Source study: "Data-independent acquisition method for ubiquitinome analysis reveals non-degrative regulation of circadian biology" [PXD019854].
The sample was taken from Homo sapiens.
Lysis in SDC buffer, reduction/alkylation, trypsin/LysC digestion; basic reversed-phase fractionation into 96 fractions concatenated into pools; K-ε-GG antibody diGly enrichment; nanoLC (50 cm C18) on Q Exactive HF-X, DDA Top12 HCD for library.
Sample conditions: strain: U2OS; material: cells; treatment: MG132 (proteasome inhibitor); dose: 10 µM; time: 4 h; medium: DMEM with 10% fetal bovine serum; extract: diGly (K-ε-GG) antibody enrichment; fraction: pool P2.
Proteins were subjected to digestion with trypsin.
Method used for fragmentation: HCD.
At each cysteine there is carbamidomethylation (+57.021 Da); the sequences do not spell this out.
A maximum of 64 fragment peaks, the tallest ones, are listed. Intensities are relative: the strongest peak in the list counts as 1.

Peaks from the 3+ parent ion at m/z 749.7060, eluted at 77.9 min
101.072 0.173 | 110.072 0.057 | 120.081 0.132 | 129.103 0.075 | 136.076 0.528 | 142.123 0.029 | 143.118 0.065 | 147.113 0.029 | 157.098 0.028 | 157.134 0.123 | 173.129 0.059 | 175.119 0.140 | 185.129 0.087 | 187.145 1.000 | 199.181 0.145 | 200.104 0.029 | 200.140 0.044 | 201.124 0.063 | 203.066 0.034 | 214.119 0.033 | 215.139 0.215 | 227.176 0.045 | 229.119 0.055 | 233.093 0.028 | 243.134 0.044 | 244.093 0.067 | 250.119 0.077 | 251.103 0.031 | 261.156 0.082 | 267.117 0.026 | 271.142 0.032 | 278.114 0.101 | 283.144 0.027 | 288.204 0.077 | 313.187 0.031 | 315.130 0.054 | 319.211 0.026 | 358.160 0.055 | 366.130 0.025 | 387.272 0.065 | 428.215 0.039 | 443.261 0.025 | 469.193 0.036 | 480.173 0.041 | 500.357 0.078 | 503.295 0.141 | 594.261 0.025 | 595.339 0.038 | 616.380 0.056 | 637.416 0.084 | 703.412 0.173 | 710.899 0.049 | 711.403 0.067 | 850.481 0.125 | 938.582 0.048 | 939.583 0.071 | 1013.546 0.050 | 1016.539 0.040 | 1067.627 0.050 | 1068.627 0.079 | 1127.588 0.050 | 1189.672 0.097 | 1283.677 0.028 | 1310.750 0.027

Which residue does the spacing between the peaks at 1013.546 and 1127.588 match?
A gap of 114.042 fits asparagine (N), residue mass 114.043.

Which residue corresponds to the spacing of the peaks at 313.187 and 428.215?
Taking the difference yields 115.028, in agreement with aspartate (D), residue mass 115.027.

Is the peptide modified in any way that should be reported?
Yes. The peptide carries the following: a diglycine remnant of ubiquitin on K16.

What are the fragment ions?
147.113 is y1 +K | 261.156 is y2 +N | 503.295 is y3 +K[GG] | 616.380 is y4 +I | 703.412 is y5 +S | 850.481 is y6 +F | 1013.546 is y7 +Y | 1127.588 is y8 +N | 1283.677 is y10 +GV | 185.129 is b2 +IA | 313.187 is b3 +Q | 428.215 is b4 +D | 129.103 is y1-H2O | 157.134 is a2 | 271.142 is internal GVN | 315.130 is internal AQD | 358.160 is internal DLE | 443.261 is internal SIK[GG] | 101.072 is imm Q | 120.081 is imm F | 136.076 is imm Y

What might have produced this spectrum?
#1 IAQDLEMYGVNYFSIK[GG]NK | probable, 90%